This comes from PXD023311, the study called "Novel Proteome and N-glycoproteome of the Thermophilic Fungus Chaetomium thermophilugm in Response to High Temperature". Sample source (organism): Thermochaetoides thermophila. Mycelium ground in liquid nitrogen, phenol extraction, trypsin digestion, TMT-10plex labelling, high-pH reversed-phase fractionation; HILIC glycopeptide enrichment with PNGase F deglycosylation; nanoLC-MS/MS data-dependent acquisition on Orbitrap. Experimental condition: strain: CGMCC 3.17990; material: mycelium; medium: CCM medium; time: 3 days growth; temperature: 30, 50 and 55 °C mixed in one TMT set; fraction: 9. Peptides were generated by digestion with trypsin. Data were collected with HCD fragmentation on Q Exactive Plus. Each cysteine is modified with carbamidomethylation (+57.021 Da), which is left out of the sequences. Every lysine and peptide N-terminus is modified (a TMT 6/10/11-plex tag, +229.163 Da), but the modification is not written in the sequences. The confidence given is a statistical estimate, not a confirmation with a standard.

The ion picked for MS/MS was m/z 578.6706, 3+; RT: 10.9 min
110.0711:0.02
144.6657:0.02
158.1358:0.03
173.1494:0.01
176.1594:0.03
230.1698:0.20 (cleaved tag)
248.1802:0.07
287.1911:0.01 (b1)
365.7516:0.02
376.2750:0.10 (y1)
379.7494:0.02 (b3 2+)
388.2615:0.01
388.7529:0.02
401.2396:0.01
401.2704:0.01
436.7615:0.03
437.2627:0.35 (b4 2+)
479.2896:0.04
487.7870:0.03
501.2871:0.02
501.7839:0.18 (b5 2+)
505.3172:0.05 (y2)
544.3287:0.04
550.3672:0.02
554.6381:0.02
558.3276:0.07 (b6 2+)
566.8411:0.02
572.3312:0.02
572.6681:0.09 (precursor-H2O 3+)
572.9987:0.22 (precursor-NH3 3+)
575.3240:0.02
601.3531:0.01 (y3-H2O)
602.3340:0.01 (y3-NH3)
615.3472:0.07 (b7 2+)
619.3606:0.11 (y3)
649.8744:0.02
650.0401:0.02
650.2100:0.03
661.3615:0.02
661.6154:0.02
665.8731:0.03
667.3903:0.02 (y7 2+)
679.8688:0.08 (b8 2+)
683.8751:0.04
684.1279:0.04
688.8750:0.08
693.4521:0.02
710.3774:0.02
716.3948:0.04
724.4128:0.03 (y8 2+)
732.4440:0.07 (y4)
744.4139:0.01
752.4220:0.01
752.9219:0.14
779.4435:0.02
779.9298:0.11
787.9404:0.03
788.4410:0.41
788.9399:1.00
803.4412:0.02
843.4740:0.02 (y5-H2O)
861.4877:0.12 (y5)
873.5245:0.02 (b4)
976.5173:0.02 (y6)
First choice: GNKDEINEK - 0.99
Formula: C66[13C]12H131N16[15N]3O24 | Organism: Chaetomium thermophilum | Stretches of unproven order: none